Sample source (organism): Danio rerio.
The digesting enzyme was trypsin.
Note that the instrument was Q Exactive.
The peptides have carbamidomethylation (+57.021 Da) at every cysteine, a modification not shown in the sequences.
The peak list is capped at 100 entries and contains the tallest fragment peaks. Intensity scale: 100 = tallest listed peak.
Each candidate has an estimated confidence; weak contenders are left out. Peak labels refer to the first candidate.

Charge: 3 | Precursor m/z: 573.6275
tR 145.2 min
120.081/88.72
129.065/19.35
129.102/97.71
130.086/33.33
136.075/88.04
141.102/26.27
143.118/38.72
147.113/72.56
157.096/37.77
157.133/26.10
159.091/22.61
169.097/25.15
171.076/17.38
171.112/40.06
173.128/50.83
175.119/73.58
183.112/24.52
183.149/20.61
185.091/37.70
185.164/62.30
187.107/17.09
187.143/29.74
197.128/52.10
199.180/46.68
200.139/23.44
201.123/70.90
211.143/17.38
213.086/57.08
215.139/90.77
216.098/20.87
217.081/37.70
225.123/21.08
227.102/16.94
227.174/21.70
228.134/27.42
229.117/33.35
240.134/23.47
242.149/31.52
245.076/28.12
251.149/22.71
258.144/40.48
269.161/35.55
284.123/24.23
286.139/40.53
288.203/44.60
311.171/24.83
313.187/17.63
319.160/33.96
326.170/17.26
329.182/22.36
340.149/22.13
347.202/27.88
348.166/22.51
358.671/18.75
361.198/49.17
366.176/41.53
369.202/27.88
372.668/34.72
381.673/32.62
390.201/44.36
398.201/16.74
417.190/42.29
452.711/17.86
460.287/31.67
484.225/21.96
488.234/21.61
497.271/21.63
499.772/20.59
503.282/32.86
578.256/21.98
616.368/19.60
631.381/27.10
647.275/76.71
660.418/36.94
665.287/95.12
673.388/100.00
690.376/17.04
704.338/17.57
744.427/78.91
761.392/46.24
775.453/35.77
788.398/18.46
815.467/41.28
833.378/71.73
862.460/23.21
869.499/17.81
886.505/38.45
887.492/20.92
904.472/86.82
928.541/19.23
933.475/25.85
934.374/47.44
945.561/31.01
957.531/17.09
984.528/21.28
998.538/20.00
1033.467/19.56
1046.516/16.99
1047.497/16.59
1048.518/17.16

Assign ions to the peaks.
{"y1 +K": 147.113, "y3 +GD": 319.160, "y4 +A": 390.201, "y5 +L": 503.282, "y6 +L": 616.368, "y7 +G": 673.388, "y8 +A": 744.427, "y9 +A": 815.467, "y10 +A": 886.505, "y11 +A": 957.531, "b3 +HVE": 366.176, "b5 +PD": 578.256, "b6 +S": 665.287, "b7^2 +P": 381.673, "b8 +A": 833.378, "b8^2": 417.190, "b9^2 +A": 452.711, "b10^2 +A": 488.234, "y1-H2O": 129.102, "y1-NH3": 130.086, "b3-H2O": 348.166, "b6-H2O": 647.275, "b7-H2O^2": 372.668, "int PAA": 240.134, "int AGL": 242.149, "int PAAA": 311.171, "int AAGL": 313.187, "int VEP": 326.170}

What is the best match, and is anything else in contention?
HVEPDSPAAAAGLLAGDK (0.99)

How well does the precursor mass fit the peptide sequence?
The calculated m/z comes out at 573.6284, for an error of -1.7 ppm.

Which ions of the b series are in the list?
b3, b5, b6, b7, b8, b9 and b10.